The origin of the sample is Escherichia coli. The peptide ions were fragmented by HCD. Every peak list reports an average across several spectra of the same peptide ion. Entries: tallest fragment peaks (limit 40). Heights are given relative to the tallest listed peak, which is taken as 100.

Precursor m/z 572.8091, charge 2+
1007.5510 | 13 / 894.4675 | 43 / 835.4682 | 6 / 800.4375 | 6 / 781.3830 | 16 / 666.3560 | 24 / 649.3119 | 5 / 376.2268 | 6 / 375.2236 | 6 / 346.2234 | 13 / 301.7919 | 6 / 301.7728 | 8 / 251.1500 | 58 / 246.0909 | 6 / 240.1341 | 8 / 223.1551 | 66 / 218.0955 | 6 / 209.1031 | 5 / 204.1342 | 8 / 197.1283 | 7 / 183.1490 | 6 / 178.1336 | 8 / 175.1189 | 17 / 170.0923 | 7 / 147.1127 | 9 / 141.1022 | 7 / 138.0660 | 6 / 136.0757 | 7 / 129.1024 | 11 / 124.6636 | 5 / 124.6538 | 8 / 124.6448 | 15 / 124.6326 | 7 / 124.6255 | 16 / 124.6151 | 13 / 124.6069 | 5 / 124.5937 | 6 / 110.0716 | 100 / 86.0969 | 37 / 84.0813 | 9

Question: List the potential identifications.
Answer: HLLDSGAIYR, 99%

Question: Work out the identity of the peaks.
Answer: 86.0969: imm(L/I), 110.0716: imm(H), 136.0757: imm(Y), 175.1189: y1, 223.1551: a2, 251.1500: b2, 346.2234: b3-H2O, 666.3560: y6, 781.3830: y7, 894.4675: y8, 1007.5510: y9

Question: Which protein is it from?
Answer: Cytidylate kinase (cmk, P0A6I0), residues 32 to 41.

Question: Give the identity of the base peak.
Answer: m/z: 110.0716 | Ion: imm(H) | Description: the immonium ion of histidine

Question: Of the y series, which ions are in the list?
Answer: y1, y6, y7, y8 and y9.